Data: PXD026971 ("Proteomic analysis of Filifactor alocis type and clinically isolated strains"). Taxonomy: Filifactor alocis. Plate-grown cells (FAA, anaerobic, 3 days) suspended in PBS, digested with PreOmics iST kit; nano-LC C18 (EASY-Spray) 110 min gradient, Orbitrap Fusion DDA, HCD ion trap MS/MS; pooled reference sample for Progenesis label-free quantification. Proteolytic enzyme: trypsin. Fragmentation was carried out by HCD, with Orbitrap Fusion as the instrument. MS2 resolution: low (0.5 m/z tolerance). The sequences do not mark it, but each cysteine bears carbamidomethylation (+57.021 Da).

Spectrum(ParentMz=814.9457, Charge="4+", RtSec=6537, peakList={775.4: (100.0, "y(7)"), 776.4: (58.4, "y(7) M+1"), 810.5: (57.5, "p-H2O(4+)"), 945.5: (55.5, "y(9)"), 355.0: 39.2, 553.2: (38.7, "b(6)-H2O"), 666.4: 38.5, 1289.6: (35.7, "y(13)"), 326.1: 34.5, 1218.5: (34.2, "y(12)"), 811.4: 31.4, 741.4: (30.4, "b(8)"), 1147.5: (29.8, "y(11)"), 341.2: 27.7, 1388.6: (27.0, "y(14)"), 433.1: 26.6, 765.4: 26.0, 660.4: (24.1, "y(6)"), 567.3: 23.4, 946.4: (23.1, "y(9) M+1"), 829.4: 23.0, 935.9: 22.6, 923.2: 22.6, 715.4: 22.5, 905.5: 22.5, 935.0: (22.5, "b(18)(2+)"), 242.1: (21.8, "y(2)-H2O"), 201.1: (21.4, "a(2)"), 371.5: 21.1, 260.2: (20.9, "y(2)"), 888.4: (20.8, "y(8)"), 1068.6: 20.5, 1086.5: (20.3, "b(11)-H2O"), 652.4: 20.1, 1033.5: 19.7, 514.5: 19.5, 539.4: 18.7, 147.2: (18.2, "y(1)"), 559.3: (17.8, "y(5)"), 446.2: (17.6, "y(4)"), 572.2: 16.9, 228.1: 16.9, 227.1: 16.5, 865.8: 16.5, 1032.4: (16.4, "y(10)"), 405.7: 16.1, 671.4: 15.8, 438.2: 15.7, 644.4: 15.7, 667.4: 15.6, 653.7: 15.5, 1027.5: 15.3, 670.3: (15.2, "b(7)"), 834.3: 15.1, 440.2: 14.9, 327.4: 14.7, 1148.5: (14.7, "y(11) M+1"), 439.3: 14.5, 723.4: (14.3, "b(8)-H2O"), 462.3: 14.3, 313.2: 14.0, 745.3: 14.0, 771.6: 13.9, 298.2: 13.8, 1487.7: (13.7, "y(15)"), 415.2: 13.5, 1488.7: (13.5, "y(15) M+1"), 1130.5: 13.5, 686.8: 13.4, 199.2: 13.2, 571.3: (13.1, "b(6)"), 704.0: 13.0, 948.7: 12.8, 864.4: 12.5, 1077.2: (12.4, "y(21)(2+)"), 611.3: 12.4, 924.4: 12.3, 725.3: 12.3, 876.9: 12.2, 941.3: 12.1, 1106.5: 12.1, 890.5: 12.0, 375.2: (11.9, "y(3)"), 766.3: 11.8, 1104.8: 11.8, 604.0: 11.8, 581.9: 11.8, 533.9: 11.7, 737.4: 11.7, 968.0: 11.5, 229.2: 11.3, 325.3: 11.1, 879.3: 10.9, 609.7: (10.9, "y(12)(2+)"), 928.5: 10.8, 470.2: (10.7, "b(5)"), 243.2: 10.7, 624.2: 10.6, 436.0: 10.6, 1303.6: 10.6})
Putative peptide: VEGLATVASIYPEVIQVVVAADSGIN[Deamidated]TIADLK
Assignment confidence: 99%
Modified residues: deamidation on N26 | Molecular formula: C146H242N34O49 | Calculated monoisotopic mass: 3255.7490 Da | Precursor mass error: +1.4 ppm | Cleavages seen: 20 of 31 | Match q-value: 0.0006 | Precursor neutral mass: 3255.754 Da